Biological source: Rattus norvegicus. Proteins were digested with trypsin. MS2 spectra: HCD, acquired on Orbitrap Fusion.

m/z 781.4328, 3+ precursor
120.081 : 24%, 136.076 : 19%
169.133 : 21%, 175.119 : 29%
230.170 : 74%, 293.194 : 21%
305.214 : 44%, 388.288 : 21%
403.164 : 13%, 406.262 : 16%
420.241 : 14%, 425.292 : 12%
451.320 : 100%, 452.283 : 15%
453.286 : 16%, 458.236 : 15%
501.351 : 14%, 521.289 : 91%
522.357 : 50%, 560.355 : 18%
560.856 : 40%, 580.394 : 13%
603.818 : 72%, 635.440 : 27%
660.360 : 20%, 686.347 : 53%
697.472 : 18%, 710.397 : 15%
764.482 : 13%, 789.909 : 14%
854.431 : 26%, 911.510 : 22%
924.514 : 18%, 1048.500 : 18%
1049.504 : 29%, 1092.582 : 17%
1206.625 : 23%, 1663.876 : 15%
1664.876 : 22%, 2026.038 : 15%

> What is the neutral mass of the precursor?
The m/z less the proton mass (1.00728), all multiplied by 3, is 2341.277 Da.

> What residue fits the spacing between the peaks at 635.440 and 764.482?
Measured gap 129.042 versus residue mass 129.043: a match to glutamate (E).

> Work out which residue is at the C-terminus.
K, lysine.

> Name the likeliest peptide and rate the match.
[TMTpro]-TDTRAEIDLVC[Carbamidomethyl]ELAK[TMTpro] (99%)

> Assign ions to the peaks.
- y1, 451.32
- b2, 521.29
- b8(2+), 603.82
- y2, 522.36
- intact tag, 305.21
- y3, 635.44
- b12(2+), 854.43
- b8, 1206.63
- y13(2+), 911.51
- b9(2+), 660.36
- y5, 924.51
- b1, 406.26
- int TRAE, 458.24
- b11(2+), 789.91
- y4, 764.48
- int C[Carbamidomethyl]EL, 403.16

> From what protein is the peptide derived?
Monofunctional C1-tetrahydrofolate synthase, mitochondrial (Mthfd1l, B2GUZ3), residues 803 to 817.

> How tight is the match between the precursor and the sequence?
Calculation gives m/z 781.4342, hence an error of -1.8 ppm.

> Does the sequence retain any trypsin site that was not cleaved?
Yes; the enzyme missed 1, after R4.